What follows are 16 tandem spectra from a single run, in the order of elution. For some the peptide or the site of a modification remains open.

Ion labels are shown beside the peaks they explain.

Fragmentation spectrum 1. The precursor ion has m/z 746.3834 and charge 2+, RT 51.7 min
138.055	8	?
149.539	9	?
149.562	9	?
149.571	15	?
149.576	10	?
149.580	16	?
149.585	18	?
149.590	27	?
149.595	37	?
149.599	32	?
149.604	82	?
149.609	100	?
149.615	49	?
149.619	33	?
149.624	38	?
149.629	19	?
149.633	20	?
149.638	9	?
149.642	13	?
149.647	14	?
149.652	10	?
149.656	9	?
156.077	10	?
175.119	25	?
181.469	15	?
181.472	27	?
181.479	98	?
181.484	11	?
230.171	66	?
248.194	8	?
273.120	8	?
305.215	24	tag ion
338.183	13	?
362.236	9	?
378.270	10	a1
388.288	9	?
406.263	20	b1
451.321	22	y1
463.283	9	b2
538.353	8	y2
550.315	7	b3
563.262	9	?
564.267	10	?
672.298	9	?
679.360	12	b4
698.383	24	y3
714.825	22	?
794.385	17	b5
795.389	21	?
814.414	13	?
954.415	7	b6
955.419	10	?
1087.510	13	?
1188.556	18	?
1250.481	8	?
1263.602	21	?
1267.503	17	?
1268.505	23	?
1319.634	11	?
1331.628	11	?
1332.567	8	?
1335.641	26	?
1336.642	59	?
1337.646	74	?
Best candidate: [+304.2071]-TGSEDC[+57.0215]SK[+304.2071], good, 90%
Chemical formula: C48[13C]14H104N12[15N]4O23S
Error: -0.6 ppm
Measured neutral mass: 1490.752 Da

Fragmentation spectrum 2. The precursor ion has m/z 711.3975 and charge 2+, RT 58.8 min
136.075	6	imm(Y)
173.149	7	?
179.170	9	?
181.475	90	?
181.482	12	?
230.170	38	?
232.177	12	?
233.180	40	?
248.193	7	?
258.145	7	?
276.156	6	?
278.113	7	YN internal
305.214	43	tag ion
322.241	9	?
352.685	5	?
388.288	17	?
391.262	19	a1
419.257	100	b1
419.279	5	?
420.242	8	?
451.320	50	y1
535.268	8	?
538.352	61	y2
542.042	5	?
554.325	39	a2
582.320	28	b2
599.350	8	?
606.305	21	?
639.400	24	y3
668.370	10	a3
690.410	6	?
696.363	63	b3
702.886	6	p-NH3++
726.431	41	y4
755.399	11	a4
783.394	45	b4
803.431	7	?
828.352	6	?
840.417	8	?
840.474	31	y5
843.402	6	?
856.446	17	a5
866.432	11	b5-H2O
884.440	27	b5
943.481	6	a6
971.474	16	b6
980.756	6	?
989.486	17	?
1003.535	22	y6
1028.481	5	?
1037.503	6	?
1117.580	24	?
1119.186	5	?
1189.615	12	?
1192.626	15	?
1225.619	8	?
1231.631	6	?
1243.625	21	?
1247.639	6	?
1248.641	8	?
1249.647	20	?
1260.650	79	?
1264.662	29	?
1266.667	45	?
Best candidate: [+304.2071]-NYNSTSK[+304.2071], firm, 99%
Chemical formula: C49[13C]14H102N12[15N]4O20
Error: -0.2 ppm
Protein match: Anaphase-promoting complex subunit 4 (Anapc4, Q91W96)
Measured neutral mass: 1420.780 Da

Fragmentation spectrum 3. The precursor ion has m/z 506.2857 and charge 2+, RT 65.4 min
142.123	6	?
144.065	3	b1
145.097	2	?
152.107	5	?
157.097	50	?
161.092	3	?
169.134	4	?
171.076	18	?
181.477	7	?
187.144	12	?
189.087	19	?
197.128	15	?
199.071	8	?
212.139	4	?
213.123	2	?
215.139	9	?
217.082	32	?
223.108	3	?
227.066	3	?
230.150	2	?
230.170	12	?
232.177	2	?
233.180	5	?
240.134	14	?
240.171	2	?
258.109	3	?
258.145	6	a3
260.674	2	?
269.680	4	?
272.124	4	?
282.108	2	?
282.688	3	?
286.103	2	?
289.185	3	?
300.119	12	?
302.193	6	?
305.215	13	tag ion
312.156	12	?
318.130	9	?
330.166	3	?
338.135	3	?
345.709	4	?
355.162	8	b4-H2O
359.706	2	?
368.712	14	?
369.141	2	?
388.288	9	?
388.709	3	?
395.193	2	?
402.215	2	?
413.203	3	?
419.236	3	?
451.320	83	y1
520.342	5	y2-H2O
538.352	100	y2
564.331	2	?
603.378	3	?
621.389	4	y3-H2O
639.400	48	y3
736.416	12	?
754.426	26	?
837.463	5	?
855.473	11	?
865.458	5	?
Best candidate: [+42.0106]-TAASTSK[+304.2071], good, 95%
Chemical formula: C36[13C]7H75N9[15N]2O16
Error: -0.0 ppm
Protein match: Solute carrier family 38 member 10 (Slc38a10, Q5I012)
Measured neutral mass: 1010.557 Da

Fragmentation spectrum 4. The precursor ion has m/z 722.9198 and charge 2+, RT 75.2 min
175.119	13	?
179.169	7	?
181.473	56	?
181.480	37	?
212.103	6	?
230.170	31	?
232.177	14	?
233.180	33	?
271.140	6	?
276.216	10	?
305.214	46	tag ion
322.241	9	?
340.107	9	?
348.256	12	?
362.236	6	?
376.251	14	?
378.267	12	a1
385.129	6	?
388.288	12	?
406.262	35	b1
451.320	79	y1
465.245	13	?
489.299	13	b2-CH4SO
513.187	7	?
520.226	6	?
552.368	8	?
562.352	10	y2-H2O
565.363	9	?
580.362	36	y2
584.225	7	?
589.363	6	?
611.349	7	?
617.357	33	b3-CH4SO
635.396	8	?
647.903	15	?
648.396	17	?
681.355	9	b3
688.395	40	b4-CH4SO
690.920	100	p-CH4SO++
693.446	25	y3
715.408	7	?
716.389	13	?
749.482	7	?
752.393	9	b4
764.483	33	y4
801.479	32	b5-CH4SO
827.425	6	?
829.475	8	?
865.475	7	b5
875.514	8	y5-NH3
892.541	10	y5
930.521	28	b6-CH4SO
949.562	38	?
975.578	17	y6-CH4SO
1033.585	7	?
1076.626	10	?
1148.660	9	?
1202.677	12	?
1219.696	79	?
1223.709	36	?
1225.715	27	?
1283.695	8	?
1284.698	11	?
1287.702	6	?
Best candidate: [+304.2071]-TM[+15.9949]QALEK[+304.2071], firm, 99%
Chemical formula: C50[13C]14H111N11[15N]4O19S
Error: -0.1 ppm
Measured neutral mass: 1443.825 Da

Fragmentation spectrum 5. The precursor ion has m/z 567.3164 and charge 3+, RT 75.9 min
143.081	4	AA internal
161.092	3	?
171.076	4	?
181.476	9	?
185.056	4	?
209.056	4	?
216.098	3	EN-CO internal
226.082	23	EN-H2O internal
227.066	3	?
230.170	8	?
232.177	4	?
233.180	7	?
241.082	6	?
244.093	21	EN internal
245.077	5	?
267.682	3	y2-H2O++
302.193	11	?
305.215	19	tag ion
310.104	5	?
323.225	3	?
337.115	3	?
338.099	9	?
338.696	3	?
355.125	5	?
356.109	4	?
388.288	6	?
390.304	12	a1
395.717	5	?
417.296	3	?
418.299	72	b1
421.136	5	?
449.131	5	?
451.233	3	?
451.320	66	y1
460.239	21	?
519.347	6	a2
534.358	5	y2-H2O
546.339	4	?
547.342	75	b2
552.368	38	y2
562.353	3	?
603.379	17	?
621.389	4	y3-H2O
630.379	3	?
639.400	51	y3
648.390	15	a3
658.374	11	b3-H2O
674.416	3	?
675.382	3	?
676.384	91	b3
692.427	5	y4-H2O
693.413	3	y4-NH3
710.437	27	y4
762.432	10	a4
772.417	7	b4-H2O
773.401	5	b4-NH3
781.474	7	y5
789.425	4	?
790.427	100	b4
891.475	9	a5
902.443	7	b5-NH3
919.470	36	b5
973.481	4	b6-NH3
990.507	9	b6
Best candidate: [+304.2071]-LEENEAASTK[+304.2071], firm, 99%
Chemical formula: C60[13C]14H124N14[15N]4O26
Error: -0.7 ppm
Protein match: SUMO-activating enzyme subunit 2 (Uba2, Q9Z1F9)
Measured neutral mass: 1698.927 Da

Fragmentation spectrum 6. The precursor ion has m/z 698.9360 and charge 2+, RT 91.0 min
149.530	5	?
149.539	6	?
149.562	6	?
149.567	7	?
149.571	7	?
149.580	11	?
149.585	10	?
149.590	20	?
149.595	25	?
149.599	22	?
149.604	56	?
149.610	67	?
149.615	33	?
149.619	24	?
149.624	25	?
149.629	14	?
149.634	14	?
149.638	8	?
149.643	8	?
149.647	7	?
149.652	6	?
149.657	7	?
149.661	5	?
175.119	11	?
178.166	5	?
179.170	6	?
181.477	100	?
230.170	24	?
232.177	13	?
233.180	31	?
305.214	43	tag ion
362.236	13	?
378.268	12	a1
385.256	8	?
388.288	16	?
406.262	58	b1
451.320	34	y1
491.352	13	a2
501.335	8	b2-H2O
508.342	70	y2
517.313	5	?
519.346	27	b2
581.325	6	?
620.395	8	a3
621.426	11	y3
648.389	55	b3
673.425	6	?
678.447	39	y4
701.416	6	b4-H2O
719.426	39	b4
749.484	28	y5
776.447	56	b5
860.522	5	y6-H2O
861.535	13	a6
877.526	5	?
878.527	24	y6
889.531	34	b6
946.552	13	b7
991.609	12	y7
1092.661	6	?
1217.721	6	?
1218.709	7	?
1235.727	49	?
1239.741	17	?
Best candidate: [+304.2071]-TIEAGIGK[+304.2071], firm, 99%
Chemical formula: C50[13C]14H111N11[15N]4O18
Error: -0.6 ppm
Measured neutral mass: 1395.857 Da

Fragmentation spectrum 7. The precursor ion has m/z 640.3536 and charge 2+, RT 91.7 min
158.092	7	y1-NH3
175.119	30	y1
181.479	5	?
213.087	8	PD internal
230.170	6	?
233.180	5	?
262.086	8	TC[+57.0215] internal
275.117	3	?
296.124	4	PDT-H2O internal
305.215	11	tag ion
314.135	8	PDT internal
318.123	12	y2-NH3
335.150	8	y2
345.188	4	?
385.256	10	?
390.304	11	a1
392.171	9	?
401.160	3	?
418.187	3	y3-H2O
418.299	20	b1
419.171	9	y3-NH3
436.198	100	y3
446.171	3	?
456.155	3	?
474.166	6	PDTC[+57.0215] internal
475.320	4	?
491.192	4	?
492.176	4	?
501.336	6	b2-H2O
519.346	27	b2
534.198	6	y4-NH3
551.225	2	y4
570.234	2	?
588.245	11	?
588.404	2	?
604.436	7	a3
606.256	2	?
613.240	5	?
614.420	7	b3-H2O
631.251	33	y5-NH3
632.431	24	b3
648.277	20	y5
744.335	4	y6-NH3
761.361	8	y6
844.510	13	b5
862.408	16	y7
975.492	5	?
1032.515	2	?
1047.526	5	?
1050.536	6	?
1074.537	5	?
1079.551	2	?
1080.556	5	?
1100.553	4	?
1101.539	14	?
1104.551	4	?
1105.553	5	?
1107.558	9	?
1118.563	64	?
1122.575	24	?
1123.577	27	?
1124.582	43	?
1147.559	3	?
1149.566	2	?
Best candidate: [+304.2071]-LTLPDTC[+57.0215]R, firm, 99%
Chemical formula: C48[13C]7H95N13[15N]2O17S
Error: -0.0 ppm
Protein match: AP-3 complex subunit beta-2 (Ap3b2, Q9JME5)
Measured neutral mass: 1278.693 Da

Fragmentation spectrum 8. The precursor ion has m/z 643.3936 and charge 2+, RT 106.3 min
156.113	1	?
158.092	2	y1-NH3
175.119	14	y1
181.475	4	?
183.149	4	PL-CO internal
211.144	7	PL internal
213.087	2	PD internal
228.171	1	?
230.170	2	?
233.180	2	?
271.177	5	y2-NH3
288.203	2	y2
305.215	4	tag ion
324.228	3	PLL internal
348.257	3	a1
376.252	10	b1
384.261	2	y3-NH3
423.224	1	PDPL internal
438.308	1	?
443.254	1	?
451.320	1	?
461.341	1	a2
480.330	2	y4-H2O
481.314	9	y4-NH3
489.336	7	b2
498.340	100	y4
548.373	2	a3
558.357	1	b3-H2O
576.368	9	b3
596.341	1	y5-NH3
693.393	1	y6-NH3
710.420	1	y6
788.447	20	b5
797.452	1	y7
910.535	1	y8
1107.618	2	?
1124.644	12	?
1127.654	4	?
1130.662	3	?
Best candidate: [+304.2071]-ALSPDPLLR, firm, 99%
Chemical formula: C52[13C]7H101N13[15N]2O16
Error: +0.0 ppm
Protein match: Pro-interleukin-16 (Il16, O54824)
Measured neutral mass: 1284.773 Da

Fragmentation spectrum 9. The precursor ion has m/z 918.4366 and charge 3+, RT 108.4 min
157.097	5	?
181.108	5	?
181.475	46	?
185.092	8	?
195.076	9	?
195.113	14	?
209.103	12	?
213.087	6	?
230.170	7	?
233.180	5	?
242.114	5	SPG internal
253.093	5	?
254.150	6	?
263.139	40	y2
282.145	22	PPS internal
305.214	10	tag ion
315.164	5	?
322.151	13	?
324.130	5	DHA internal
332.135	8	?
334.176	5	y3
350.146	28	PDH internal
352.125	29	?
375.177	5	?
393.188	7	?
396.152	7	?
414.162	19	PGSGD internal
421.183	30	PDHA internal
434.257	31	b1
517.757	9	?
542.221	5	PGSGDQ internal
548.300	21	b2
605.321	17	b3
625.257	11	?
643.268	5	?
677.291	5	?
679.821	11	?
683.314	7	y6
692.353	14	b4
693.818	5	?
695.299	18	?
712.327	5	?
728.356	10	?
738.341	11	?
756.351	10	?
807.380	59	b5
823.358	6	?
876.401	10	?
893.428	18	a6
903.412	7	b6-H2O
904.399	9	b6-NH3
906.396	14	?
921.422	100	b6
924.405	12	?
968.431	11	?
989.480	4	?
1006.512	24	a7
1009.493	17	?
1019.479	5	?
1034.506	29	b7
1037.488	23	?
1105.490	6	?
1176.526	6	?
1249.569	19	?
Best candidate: [+304.2071]-ENGSDNLPPSPGSGDQTLPDHAPF, good, 90%
Chemical formula: C112[13C]7H178N30[15N]2O43
Error: -0.8 ppm
Protein match: Tumor protein D54 (Tpd52l2, Q9CYZ2)
Measured neutral mass: 2752.288 Da

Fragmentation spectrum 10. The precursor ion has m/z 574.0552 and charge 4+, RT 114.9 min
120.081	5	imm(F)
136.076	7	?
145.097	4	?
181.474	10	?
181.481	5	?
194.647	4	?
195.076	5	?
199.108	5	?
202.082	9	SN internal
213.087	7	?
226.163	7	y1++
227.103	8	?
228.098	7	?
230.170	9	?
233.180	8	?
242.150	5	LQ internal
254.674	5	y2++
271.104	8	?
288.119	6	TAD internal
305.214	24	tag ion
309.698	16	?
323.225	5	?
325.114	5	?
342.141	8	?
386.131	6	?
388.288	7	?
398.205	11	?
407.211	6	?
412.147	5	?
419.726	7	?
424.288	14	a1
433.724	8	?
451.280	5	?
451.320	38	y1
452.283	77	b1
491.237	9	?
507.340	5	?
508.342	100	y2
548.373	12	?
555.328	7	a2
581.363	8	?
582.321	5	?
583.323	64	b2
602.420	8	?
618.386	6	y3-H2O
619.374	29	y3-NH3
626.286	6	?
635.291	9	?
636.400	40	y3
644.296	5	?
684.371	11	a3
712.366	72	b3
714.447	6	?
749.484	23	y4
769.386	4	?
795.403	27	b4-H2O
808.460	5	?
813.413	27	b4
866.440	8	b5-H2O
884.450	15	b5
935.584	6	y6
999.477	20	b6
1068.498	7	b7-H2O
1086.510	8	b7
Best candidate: [+304.2071]-FMETADSNSASVLQGK[+304.2071], firm, 99%
Chemical formula: C86[13C]14H163N21[15N]4O33S
Error: +0.0 ppm
Protein match: Microtubule-actin cross-linking factor 1, isoforms 1/2/3/4 (Macf1, Q9QXZ0)
Measured neutral mass: 2292.192 Da

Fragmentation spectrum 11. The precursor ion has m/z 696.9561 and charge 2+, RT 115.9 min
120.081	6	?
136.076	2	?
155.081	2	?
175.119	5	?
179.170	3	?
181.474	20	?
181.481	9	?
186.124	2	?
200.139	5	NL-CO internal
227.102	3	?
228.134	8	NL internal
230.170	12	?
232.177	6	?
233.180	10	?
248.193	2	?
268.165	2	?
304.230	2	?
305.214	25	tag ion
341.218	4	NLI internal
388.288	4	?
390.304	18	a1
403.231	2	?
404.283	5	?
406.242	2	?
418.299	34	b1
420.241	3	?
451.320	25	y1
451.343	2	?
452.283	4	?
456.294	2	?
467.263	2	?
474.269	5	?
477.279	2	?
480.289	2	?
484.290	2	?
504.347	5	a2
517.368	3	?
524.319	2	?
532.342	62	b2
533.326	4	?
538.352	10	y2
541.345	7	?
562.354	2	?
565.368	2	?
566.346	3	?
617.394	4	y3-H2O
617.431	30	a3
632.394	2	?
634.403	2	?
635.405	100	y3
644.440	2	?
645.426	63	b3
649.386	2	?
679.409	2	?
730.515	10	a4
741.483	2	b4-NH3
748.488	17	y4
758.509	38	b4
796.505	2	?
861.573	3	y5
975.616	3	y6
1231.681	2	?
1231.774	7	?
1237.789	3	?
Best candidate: [+304.2071]-INLIPSK[+304.2071], fair, 70%; [+304.2071]-LNILPSK[+304.2071], speculative, 25%
Measured neutral mass: 1391.898 Da

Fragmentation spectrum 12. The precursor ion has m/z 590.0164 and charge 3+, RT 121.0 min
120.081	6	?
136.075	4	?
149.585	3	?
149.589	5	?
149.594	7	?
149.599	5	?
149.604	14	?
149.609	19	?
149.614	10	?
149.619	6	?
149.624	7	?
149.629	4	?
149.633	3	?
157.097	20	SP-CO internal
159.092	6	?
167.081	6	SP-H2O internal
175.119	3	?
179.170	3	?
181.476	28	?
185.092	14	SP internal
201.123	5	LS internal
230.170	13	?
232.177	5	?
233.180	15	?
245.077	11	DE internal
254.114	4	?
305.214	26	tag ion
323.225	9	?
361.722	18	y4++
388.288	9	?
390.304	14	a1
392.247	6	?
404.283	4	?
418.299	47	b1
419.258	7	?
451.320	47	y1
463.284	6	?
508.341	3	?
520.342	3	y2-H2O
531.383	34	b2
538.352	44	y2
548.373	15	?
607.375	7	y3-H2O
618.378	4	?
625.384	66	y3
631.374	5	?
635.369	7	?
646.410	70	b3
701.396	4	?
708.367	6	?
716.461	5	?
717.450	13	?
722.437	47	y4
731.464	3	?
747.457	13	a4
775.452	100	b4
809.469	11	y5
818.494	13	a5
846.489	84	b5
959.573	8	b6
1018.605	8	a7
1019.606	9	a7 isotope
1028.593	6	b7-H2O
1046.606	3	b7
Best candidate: [+304.2071]-LLDEALSPSSK[+304.2071], firm, 99%
Chemical formula: C66[13C]14H136N14[15N]4O25
Error: -0.1 ppm
Protein match: Chromosome alignment-maintaining phosphoprotein 1 (Champ1, Q8K327)
Measured neutral mass: 1767.027 Da

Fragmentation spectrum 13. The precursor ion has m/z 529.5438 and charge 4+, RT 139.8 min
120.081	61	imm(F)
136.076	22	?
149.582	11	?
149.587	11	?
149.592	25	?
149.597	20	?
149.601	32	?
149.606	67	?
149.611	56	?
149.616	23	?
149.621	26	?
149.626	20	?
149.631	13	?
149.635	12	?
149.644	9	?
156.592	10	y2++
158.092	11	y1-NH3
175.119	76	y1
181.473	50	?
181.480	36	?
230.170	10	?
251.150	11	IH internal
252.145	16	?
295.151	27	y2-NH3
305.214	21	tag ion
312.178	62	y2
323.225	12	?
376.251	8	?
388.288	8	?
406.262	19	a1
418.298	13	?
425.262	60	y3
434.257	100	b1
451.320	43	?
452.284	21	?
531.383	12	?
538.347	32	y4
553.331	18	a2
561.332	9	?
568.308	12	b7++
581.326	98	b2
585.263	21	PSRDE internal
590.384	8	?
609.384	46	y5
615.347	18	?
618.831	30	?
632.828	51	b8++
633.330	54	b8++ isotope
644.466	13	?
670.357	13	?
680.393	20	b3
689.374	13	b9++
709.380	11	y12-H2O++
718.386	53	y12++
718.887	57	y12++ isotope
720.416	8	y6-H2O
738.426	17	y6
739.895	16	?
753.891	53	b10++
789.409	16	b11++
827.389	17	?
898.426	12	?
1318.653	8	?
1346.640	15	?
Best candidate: [+304.2071]-EFVPSRDEIEALIHR, firm, 99%
Chemical formula: C88[13C]7H152N24[15N]2O28
Error: +0.8 ppm
Measured neutral mass: 2114.146 Da

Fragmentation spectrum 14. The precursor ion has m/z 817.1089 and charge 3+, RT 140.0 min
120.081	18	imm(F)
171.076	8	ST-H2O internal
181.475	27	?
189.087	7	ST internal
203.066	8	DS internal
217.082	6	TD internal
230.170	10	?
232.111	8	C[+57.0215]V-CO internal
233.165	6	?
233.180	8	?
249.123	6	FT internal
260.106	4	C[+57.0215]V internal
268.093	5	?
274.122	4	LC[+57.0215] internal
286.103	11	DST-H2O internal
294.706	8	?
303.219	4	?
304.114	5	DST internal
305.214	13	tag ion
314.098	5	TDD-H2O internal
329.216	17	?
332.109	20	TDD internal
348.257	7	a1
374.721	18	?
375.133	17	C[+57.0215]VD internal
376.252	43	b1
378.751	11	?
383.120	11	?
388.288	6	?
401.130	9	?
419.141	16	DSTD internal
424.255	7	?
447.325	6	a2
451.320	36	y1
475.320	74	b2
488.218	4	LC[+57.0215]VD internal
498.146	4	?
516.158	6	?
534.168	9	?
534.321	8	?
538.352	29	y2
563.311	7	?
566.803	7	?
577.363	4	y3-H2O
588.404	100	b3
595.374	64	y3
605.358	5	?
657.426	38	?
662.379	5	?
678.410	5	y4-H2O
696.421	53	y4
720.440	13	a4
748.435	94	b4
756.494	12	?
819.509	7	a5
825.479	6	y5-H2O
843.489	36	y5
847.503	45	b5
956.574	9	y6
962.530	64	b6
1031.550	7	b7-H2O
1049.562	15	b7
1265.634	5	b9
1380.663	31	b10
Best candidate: [+304.2071]-AVLC[+57.0215]VDSTDDLLFTGSK[+304.2071], firm, 99%
Chemical formula: C95[13C]14H179N21[15N]4O35S
Error: -0.8 ppm
Measured neutral mass: 2448.305 Da

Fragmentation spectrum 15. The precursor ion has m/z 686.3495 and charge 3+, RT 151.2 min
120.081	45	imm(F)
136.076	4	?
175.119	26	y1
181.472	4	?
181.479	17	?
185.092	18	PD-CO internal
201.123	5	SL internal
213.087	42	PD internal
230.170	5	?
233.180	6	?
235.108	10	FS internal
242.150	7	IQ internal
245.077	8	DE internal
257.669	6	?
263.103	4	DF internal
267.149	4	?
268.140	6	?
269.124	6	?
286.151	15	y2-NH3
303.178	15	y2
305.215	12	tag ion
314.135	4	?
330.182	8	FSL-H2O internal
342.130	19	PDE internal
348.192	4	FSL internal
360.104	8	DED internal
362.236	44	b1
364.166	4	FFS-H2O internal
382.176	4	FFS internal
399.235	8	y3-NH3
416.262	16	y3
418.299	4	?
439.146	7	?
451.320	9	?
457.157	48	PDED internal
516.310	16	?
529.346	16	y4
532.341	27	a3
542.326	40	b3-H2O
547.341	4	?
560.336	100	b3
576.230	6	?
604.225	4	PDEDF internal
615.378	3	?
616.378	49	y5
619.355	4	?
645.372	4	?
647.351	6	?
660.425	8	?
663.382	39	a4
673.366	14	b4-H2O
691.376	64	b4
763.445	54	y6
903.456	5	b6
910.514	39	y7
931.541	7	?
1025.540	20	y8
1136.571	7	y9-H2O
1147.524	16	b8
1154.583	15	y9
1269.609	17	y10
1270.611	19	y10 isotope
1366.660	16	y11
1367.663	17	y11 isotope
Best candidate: [+304.2071]-GPTMPDEDFFSLIQR, firm, 99%
Chemical formula: C86[13C]7H142N20[15N]2O28S
Error: +0.3 ppm
Measured neutral mass: 2056.027 Da

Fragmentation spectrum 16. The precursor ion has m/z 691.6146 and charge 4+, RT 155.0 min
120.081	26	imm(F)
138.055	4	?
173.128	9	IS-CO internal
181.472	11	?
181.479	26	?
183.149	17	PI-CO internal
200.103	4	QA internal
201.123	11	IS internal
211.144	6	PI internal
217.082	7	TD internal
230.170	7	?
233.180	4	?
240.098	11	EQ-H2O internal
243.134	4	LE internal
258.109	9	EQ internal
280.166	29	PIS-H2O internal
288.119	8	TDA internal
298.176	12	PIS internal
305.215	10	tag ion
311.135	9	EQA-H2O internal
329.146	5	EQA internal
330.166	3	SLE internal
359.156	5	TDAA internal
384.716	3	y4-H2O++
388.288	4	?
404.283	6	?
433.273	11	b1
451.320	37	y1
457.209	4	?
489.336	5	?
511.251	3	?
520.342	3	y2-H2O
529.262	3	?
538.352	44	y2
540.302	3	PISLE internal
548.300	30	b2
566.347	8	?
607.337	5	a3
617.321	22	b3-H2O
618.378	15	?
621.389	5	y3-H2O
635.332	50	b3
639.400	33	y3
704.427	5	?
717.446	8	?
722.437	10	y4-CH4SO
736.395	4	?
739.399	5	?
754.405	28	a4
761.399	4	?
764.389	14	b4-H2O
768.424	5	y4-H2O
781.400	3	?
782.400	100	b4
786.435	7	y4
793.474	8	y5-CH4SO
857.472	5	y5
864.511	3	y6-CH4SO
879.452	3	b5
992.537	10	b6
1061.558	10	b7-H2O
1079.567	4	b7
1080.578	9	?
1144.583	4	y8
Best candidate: [+304.2071]-QDSFPISLEQAVTDAAM[+15.9949]TSK[+304.2071], firm, 99%
Chemical formula: C107[13C]14H197N25[15N]4O41S
Error: -0.0 ppm
Protein match: Microtubule-associated protein 2 (Map2, P20357)
Measured neutral mass: 2762.429 Da

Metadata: Species in the dataset: Homo sapiens and Mus musculus. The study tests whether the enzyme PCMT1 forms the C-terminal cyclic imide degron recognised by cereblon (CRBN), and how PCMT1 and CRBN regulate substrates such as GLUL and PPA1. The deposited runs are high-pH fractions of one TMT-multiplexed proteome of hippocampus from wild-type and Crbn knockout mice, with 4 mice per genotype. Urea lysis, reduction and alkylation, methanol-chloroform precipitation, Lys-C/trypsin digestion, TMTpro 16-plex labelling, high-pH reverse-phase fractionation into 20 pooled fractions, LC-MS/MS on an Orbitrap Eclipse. The sample: run type: fraction series; material: hippocampus; tmt channels: wild type and Crbn knockout mice (4 each); fraction: 10. Proteins were cut into peptides with trypsin. Fragmentation was carried out by HCD, with Orbitrap Eclipse as the instrument.